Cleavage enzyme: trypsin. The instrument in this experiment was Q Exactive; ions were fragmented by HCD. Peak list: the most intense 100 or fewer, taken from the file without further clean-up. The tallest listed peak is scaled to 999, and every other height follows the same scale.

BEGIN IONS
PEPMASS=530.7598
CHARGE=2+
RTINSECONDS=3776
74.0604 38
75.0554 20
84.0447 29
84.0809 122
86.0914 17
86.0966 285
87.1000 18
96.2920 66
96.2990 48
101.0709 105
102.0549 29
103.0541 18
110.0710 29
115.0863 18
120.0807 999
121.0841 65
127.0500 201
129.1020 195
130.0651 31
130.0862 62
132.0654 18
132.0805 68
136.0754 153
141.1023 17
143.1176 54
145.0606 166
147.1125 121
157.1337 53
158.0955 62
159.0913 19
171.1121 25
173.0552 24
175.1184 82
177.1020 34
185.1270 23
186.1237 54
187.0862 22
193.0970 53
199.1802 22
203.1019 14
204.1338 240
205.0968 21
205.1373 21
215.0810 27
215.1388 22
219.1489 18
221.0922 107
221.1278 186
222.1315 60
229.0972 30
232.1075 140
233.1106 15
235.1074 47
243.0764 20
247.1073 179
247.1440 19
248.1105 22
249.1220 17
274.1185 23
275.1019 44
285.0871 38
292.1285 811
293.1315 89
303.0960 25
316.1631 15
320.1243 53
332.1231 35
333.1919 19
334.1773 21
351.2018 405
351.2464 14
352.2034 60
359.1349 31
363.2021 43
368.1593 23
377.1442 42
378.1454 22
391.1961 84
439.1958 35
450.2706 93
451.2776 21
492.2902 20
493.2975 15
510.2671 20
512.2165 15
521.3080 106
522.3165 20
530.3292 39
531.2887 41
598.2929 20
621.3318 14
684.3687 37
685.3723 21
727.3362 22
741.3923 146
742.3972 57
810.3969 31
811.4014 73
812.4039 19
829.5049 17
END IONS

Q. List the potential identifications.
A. (cam)-DFGYAVFGK 85%

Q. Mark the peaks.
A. 147.11 -> y1, 204.13 -> y2, 351.20 -> y3, 450.27 -> y4, 521.31 -> y5, 684.37 -> y6, 741.39 -> y7, 173.06 -> b1, 320.12 -> b2, 377.14 -> b3, 129.10 -> y1-H2O, 130.09 -> y1-NH3, 186.12 -> y2-H2O, 333.19 -> y3-H2O, 334.18 -> y3-NH3, 359.13 -> b3-H2O, 145.06 -> a1, 292.13 -> a2, 143.12 -> internal AV-CO, 171.11 -> internal AV, 177.10 -> internal FG-CO, 193.10 -> internal GY-CO, 205.10 -> internal FG, 219.15 -> internal VF-CO, 221.09 -> internal GY, 235.11 -> internal YA, 247.14 -> internal VF, 368.16 -> internal FGY, 391.20 -> internal GYAV, 439.20 -> internal FGYA, 84.08 -> immonium K-NH3, 120.08 -> immonium F, 136.08 -> immonium Y, 121.08 -> immonium F iso1, 205.14 -> y2 iso1, 293.13 -> a2 iso1, 352.20 -> y3 iso1, 378.15 -> b3 iso1, 451.28 -> y4 iso1, 522.32 -> y5 iso1, 685.37 -> y6 iso1, 742.40 -> y7 iso1

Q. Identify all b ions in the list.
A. b1, b2 and b3.

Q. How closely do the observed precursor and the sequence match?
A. The error is +2.4 ppm, given a calculated m/z of 530.7585.

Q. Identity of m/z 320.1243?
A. m/z 320.1243 is assigned as b2, that is, the first 2 residues (DF), charge 1+.